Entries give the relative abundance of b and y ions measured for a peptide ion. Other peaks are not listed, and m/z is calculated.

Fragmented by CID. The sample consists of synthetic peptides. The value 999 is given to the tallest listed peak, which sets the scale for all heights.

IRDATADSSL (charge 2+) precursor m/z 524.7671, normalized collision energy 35
mass_to_charge: 219.134 | i: 210 | annotation: y2
mass_to_charge: 270.192 | i: 80 | annotation: b2
mass_to_charge: 306.166 | i: 110 | annotation: y3
mass_to_charge: 372.188 | i: 100 | annotation: b7^2
mass_to_charge: 385.219 | i: 70 | annotation: b3
mass_to_charge: 415.704 | i: 160 | annotation: b8^2
mass_to_charge: 421.193 | i: 100 | annotation: y4
mass_to_charge: 456.257 | i: 110 | annotation: b4
mass_to_charge: 459.220 | i: 999 | annotation: b9^2
mass_to_charge: 468.225 | i: 80 | annotation: y9^2
mass_to_charge: 492.230 | i: 140 | annotation: y5
mass_to_charge: 557.304 | i: 180 | annotation: b5
mass_to_charge: 593.278 | i: 60 | annotation: y6
mass_to_charge: 628.341 | i: 270 | annotation: b6
mass_to_charge: 664.315 | i: 40 | annotation: y7
mass_to_charge: 743.368 | i: 390 | annotation: b7
mass_to_charge: 779.342 | i: 70 | annotation: y8
mass_to_charge: 830.400 | i: 529 | annotation: b8
mass_to_charge: 917.432 | i: 460 | annotation: b9
mass_to_charge: 935.443 | i: 30 | annotation: y9

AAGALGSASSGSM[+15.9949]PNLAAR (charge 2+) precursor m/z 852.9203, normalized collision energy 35
mass_to_charge: 246.156 | i: 20 | annotation: y2
mass_to_charge: 271.140 | i: 20 | annotation: b4
mass_to_charge: 317.193 | i: 90 | annotation: y3
mass_to_charge: 384.224 | i: 60 | annotation: b5
mass_to_charge: 430.277 | i: 30 | annotation: y4
mass_to_charge: 441.246 | i: 30 | annotation: b6
mass_to_charge: 510.251 | i: 90 | annotation: y10^2
mass_to_charge: 528.278 | i: 30 | annotation: b7
mass_to_charge: 544.320 | i: 20 | annotation: y5
mass_to_charge: 553.767 | i: 20 | annotation: y11^2
mass_to_charge: 599.315 | i: 100 | annotation: b8
mass_to_charge: 641.373 | i: 999 | annotation: y6
mass_to_charge: 661.312 | i: 30 | annotation: y14^2
mass_to_charge: 686.347 | i: 80 | annotation: b9
mass_to_charge: 717.854 | i: 140 | annotation: y15^2
mass_to_charge: 753.372 | i: 30 | annotation: y16^2
mass_to_charge: 773.379 | i: 100 | annotation: b10
mass_to_charge: 781.883 | i: 80 | annotation: y17^2
mass_to_charge: 788.408 | i: 210 | annotation: y7
mass_to_charge: 817.402 | i: 30 | annotation: y18^2
mass_to_charge: 830.400 | i: 90 | annotation: b11
mass_to_charge: 875.440 | i: 150 | annotation: y8
mass_to_charge: 917.432 | i: 60 | annotation: b12
mass_to_charge: 932.462 | i: 420 | annotation: y9
mass_to_charge: 1019.494 | i: 320 | annotation: y10
mass_to_charge: 1064.468 | i: 320 | annotation: b13
mass_to_charge: 1106.526 | i: 539 | annotation: y11
mass_to_charge: 1177.563 | i: 200 | annotation: y12
mass_to_charge: 1264.595 | i: 140 | annotation: y13
mass_to_charge: 1275.563 | i: 20 | annotation: b15
mass_to_charge: 1321.616 | i: 300 | annotation: y14
mass_to_charge: 1388.647 | i: 110 | annotation: b16
mass_to_charge: 1434.701 | i: 30 | annotation: y15
mass_to_charge: 1459.685 | i: 60 | annotation: b17
mass_to_charge: 1530.722 | i: 60 | annotation: b18

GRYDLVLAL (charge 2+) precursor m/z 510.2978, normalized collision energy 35
mass_to_charge: 203.139 | i: 70 | annotation: y2
mass_to_charge: 316.223 | i: 50 | annotation: y3
mass_to_charge: 409.232 | i: 120 | annotation: b7^2
mass_to_charge: 415.292 | i: 30 | annotation: y4
mass_to_charge: 444.751 | i: 999 | annotation: b8^2
mass_to_charge: 481.787 | i: 40 | annotation: y8^2
mass_to_charge: 492.220 | i: 110 | annotation: b4
mass_to_charge: 605.304 | i: 10 | annotation: b5
mass_to_charge: 704.373 | i: 90 | annotation: b6
mass_to_charge: 817.457 | i: 200 | annotation: b7
mass_to_charge: 888.494 | i: 110 | annotation: b8

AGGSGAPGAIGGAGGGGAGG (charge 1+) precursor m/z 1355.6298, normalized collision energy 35
mass_to_charge: 617.264 | i: 80 | annotation: y10
mass_to_charge: 730.348 | i: 60 | annotation: y11
mass_to_charge: 739.373 | i: 70 | annotation: b10
mass_to_charge: 796.395 | i: 20 | annotation: b11
mass_to_charge: 801.385 | i: 20 | annotation: y12
mass_to_charge: 853.416 | i: 20 | annotation: b12
mass_to_charge: 924.453 | i: 60 | annotation: b13
mass_to_charge: 955.459 | i: 999 | annotation: y14
mass_to_charge: 981.475 | i: 20 | annotation: b14
mass_to_charge: 1026.496 | i: 50 | annotation: y15
mass_to_charge: 1038.496 | i: 30 | annotation: b15
mass_to_charge: 1083.518 | i: 50 | annotation: y16
mass_to_charge: 1095.518 | i: 40 | annotation: b16
mass_to_charge: 1152.539 | i: 40 | annotation: b17
mass_to_charge: 1170.550 | i: 20 | annotation: y17
mass_to_charge: 1223.576 | i: 130 | annotation: b18
mass_to_charge: 1227.571 | i: 70 | annotation: y18
mass_to_charge: 1280.598 | i: 60 | annotation: b19

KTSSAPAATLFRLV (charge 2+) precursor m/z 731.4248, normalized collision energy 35
mass_to_charge: 230.150 | i: 20 | annotation: b2
mass_to_charge: 317.182 | i: 20 | annotation: b3
mass_to_charge: 404.214 | i: 20 | annotation: b4
mass_to_charge: 475.251 | i: 180 | annotation: b5
mass_to_charge: 494.303 | i: 70 | annotation: y9^2
mass_to_charge: 529.821 | i: 10 | annotation: y10^2
mass_to_charge: 572.304 | i: 20 | annotation: b6
mass_to_charge: 573.338 | i: 20 | annotation: y11^2
mass_to_charge: 616.343 | i: 40 | annotation: b12^2
mass_to_charge: 643.341 | i: 70 | annotation: b7
mass_to_charge: 647.424 | i: 30 | annotation: y5
mass_to_charge: 667.377 | i: 30 | annotation: y13^2
mass_to_charge: 672.885 | i: 210 | annotation: b13^2
mass_to_charge: 714.378 | i: 280 | annotation: b8
mass_to_charge: 748.472 | i: 80 | annotation: y6
mass_to_charge: 819.509 | i: 70 | annotation: y7
mass_to_charge: 890.546 | i: 30 | annotation: y8
mass_to_charge: 987.599 | i: 999 | annotation: y9
mass_to_charge: 1058.636 | i: 100 | annotation: y10
mass_to_charge: 1145.668 | i: 90 | annotation: y11
mass_to_charge: 1232.700 | i: 170 | annotation: y12
mass_to_charge: 1333.747 | i: 170 | annotation: y13
mass_to_charge: 1344.763 | i: 20 | annotation: b13

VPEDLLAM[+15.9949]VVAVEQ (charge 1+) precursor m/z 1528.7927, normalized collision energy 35
mass_to_charge: 738.403 | i: 50 | annotation: b7
mass_to_charge: 885.439 | i: 170 | annotation: b8
mass_to_charge: 984.507 | i: 480 | annotation: b9
mass_to_charge: 1083.575 | i: 360 | annotation: b10
mass_to_charge: 1154.613 | i: 839 | annotation: b11
mass_to_charge: 1253.681 | i: 999 | annotation: b12
mass_to_charge: 1382.724 | i: 500 | annotation: b13
mass_to_charge: 1429.724 | i: 30 | annotation: y13

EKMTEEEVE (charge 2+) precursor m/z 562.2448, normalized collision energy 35
mass_to_charge: 247.129 | i: 350 | annotation: y2
mass_to_charge: 258.145 | i: 50 | annotation: b2
mass_to_charge: 310.141 | i: 33 | annotation: b5^2
mass_to_charge: 374.663 | i: 17 | annotation: b6^2
mass_to_charge: 376.171 | i: 183 | annotation: y3
mass_to_charge: 389.185 | i: 83 | annotation: b3
mass_to_charge: 439.184 | i: 100 | annotation: b7^2
mass_to_charge: 488.718 | i: 483 | annotation: b8^2
mass_to_charge: 490.233 | i: 150 | annotation: b4
mass_to_charge: 497.724 | i: 100 | annotation: y8^2
mass_to_charge: 505.214 | i: 549 | annotation: y4
mass_to_charge: 619.276 | i: 300 | annotation: b5
mass_to_charge: 634.257 | i: 183 | annotation: y5
mass_to_charge: 735.304 | i: 133 | annotation: y6
mass_to_charge: 748.318 | i: 200 | annotation: b6
mass_to_charge: 866.345 | i: 300 | annotation: y7
mass_to_charge: 877.361 | i: 483 | annotation: b7
mass_to_charge: 976.429 | i: 999 | annotation: b8

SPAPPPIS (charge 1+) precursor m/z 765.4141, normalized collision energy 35
mass_to_charge: 316.187 | i: 60 | annotation: y3
mass_to_charge: 353.182 | i: 10 | annotation: b4
mass_to_charge: 413.239 | i: 929 | annotation: y4
mass_to_charge: 450.235 | i: 30 | annotation: b5
mass_to_charge: 510.292 | i: 999 | annotation: y5
mass_to_charge: 581.329 | i: 380 | annotation: y6
mass_to_charge: 660.372 | i: 290 | annotation: b7
mass_to_charge: 678.382 | i: 10 | annotation: y7

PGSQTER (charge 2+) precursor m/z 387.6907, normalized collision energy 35
mass_to_charge: 155.081 | i: 260 | annotation: b2
mass_to_charge: 175.119 | i: 240 | annotation: y1
mass_to_charge: 242.114 | i: 110 | annotation: b3
mass_to_charge: 304.162 | i: 80 | annotation: y2
mass_to_charge: 310.654 | i: 20 | annotation: y5^2
mass_to_charge: 339.164 | i: 20 | annotation: y6^2
mass_to_charge: 370.172 | i: 420 | annotation: b4
mass_to_charge: 405.209 | i: 320 | annotation: y3
mass_to_charge: 471.220 | i: 20 | annotation: b5
mass_to_charge: 533.268 | i: 180 | annotation: y4
mass_to_charge: 600.262 | i: 80 | annotation: b6
mass_to_charge: 620.300 | i: 649 | annotation: y5
mass_to_charge: 677.321 | i: 999 | annotation: y6

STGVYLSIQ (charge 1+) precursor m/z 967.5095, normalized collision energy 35
mass_to_charge: 347.193 | i: 42 | annotation: y3
mass_to_charge: 460.277 | i: 170 | annotation: y4
mass_to_charge: 508.240 | i: 85 | annotation: b5
mass_to_charge: 621.324 | i: 595 | annotation: b6
mass_to_charge: 623.340 | i: 319 | annotation: y5
mass_to_charge: 708.356 | i: 361 | annotation: b7
mass_to_charge: 722.408 | i: 64 | annotation: y6
mass_to_charge: 779.430 | i: 128 | annotation: y7
mass_to_charge: 821.440 | i: 999 | annotation: b8
mass_to_charge: 880.477 | i: 42 | annotation: y8